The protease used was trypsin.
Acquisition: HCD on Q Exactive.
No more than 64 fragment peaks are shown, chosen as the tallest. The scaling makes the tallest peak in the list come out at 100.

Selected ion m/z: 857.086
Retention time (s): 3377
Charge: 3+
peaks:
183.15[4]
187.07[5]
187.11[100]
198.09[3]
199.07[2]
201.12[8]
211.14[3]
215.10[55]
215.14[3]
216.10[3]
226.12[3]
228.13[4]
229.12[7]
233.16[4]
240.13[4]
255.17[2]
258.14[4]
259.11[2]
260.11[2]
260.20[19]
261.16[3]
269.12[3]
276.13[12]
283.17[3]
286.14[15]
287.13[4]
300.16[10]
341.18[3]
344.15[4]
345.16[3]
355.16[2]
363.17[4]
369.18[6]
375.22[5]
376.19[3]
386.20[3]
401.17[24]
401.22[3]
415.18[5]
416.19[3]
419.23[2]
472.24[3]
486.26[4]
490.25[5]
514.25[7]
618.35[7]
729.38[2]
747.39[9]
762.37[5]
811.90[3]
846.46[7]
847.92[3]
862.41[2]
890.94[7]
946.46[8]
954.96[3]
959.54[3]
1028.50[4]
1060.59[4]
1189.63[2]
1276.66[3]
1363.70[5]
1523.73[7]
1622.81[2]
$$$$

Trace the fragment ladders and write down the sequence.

For the precursor at m/z 857.086 in charge state 3+, the neutral mass is 2568.236 Da.

y ladder (C-terminus first), start = water + proton (19.018):
y2 260.20: +241.18 = a gap consistent with K + L/I
y3 375.22: +115.02 = D
y4 490.25: +115.03 = maybe D
y5 618.35: +128.10 = K
y6 747.39: +129.04 = E
y7 846.46: +99.07 = V
y8 959.54: +113.08 = L/I
y9 1060.59: +101.05 = T
y10 1189.63: +129.04 = E
y11 1276.66: +87.03 = S
y12 1363.70: +87.04 = S
y13 1523.73: +160.03 = C(+57.02)
y14 1622.81: +99.08 = V
Subtracting the last y ion from MH+: 946.43 = residues not identified by this step

Starting from a proton (1.007), the b series reads from the N-terminus:
b2 215.10: +214.09 = a gap consistent with D + V
b3 286.14: +71.04 = A
b4 401.17: +115.03 = D
b5 514.25: +113.08 = L/I

Between the cleavages of b 514.25 and y 1622.81, by the precursor mass: 433.19 = residues not identified by this step

That gives [gap 214.09]ADL[gap 433.19]VC[+57.0215]SSETLVEK[gap 115.03]D[gap 241.18]; these steps do not settle the rest. Any L could be I.

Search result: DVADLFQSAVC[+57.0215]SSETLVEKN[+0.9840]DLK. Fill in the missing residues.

214.09: DV, 214.095 by calculation
433.19: FQSA, 433.196 by calculation
115.03: N[+0.9840], 115.027 by calculation
241.18: LK, 241.179 by calculation
Whole peptide: calculated 2568.227 Da, measured 2568.236.

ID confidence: firm, 99%
What each peak is: 260.20 = y2 | 375.22 = y3 | 490.25 = y4 | 618.35 = y5 | 747.39 = y6 | 846.46 = y7 | 959.54 = y8 | 1060.59 = y9 | 1189.63 = y10 | 1276.66 = y11 | 1363.70 = y12 | 1523.73 = y13 | 762.37 = y13(2+) | 1622.81 = y14 | 811.90 = y14(2+) | 890.94 = y16(2+) | 954.96 = y17(2+) | 1028.50 = y18(2+) | 215.10 = b2 | 286.14 = b3 | 401.17 = b4 | 514.25 = b5 | 472.24 = y4-H2O | 729.38 = y6-H2O | 946.46 = y17-NH3(2+) | 187.11 = a2 | 258.14 = a3 | 486.26 = a5 | 187.07 = AD internal | 198.09 = QS-H2O internal | 201.12 = DL-CO internal | 215.14 = TL internal | 216.10 = QS internal | 229.12 = DL internal | 233.16 = LF-CO internal | 260.11 = VC[+57.0215] internal | 261.16 = LF internal | 269.12 = QSA-H2O internal | 276.13 = FQ internal | 287.13 = QSA internal | 300.16 = ADL internal | 344.15 = N[+0.9840]DL internal | 345.16 = FQS-H2O internal | 363.17 = FQS internal | 376.19 = DLF internal | 386.20 = QSAV internal